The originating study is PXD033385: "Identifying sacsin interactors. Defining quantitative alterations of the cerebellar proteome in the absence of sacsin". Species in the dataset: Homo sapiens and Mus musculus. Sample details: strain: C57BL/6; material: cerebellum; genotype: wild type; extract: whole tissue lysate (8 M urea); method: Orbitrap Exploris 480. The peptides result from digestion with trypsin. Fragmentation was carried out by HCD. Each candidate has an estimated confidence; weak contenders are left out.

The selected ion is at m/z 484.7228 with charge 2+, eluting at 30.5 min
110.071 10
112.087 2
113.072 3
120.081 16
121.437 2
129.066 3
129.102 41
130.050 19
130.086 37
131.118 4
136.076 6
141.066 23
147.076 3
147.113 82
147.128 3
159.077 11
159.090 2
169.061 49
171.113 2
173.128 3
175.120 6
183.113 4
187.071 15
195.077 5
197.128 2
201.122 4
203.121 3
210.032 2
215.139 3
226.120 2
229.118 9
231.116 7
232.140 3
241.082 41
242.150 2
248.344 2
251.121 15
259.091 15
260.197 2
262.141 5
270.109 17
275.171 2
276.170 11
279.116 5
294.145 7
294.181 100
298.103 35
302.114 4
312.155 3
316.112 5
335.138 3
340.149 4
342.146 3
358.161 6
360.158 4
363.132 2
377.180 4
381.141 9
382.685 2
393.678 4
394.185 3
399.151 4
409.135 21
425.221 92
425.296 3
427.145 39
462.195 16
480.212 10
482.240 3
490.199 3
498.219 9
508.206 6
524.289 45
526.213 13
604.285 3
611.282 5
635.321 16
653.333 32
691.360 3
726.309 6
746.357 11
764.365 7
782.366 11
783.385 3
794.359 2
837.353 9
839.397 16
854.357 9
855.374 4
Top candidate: EGEEVMFK [very high, 99%]
PTMs: none
Formula: C42H65N9O15S
Monoisotopic mass: 967.4321 Da
Matched intensity: 71%
Bond coverage: 7 of 7
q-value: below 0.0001
Measured neutral mass: 967.431 Da
Residues whose order the peaks leave open: none
Interpreted peaks:
147.11	y1
294.18	y2
425.22	y3
524.29	y4
653.33	y5
839.40	y7
187.07	b2
316.11	b3
129.10	y1-H2O
130.09	y1-NH3
276.17	y2-H2O
635.32	y5-H2O
764.37	y6-H2O
382.69	y6-H2O++
169.06	b2-H2O
298.10	b3-H2O
427.15	b4-H2O
526.21	b5-H2O
159.08	a2
201.12	EV-CO internal
203.12	VM-CO internal
229.12	EV internal
231.12	VM internal
241.08	EE-H2O internal
251.12	MF-CO internal
259.09	EE internal
279.12	MF internal
340.15	EEV-H2O internal
342.15	EVM-H2O internal
358.16	EEV internal
360.16	EVM internal
120.08	F immonium